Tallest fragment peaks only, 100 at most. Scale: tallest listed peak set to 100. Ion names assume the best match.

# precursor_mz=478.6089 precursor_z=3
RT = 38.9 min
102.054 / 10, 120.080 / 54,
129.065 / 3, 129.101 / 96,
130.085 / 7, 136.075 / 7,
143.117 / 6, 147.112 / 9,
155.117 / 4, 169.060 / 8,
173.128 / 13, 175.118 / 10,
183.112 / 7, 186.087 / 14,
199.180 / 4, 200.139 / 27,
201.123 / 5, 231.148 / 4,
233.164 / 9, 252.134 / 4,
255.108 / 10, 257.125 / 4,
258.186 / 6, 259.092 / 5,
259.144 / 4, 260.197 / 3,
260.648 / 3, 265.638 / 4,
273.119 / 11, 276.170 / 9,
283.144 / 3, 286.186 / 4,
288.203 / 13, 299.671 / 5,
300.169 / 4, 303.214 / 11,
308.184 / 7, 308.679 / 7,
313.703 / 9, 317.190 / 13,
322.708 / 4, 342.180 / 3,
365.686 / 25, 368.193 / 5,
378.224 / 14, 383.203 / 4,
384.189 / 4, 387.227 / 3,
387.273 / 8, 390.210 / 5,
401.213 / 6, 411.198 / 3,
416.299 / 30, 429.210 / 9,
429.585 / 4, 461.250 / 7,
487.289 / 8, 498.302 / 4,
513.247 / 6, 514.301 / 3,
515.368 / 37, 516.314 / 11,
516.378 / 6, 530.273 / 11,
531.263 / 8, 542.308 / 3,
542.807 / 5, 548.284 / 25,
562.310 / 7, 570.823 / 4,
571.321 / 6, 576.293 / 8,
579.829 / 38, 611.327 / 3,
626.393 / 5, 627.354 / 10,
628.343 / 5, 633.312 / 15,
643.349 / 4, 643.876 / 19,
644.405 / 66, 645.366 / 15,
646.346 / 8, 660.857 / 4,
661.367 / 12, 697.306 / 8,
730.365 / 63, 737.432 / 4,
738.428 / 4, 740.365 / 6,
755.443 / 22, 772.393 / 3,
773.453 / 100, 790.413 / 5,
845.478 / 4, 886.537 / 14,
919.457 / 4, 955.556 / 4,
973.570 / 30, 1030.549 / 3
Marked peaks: Imm-E 102.05, Imm-F 120.08, y1-H2O 129.10, y1-NH3 130.09, y1 147.11, int. SI-CO 173.13, int. SI-H2O 183.11, int. GQ 186.09, y3-NH3^2+ 200.14, int. SI 201.12, int. GQS-H2O 255.11, y4^2+ 258.19, int. EE 259.09, b2-NH3 259.14, b5-H2O^2+ 265.64, int. GQS 273.12, b2 276.17, y2-NH3 286.19, y2 303.21, y5-H2O^2+ 313.70, y5^2+ 322.71, y6-H2O^2+ 378.22, y6^2+ 387.23, int. KGQS 401.21, y3 416.30, y11^3+ 429.59, b4 461.25, y8^2+ 487.29, int. EVLR 498.30, y4 515.37, b5-H2O 530.27, b5-NH3 531.26, y9-H2O^2+ 542.31, y9-NH3^2+ 542.81, b5 548.28, y10-H2O^2+ 570.82, y10-NH3^2+ 571.32, y10^2+ 579.83, y5-H2O 626.39, y11^2+ 643.88, y5 644.41, b6 661.37, y6-H2O 755.44, b7-H2O 772.39, y6 773.45, b7 790.41, y7 886.54, b8 919.46, y8-H2O 955.56, y8 973.57
Peptide: FKGQSIEEVLRK - almost certain, 99%
Calculated monoisotopic mass: 1432.8038 Da
Bond coverage: 10 of 11
From protein: Uncharacterized protein (KIW84_061211, A0A9D5A426)
Protein positions: 145-156
Precursor neutral mass: 1432.805 Da
Residues whose order the peaks leave open: G3-Q4
Likely interfering peptide: NLPGWSGAR [z=2] - y1 175.12, y4 390.21, y5 576.29, y6 633.31, y7 730.37

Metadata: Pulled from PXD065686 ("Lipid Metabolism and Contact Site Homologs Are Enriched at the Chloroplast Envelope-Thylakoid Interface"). Taxon: Lathyrus oleraceus. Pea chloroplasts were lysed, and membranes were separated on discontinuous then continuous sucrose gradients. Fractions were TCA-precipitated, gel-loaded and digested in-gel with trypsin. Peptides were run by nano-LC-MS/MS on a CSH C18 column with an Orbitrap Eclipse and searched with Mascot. Sample details: material: chloroplast membrane fraction; extract: sucrose gradient membrane fraction, in-gel tryptic digest. Digestion was done with trypsin. Run on Orbitrap Eclipse.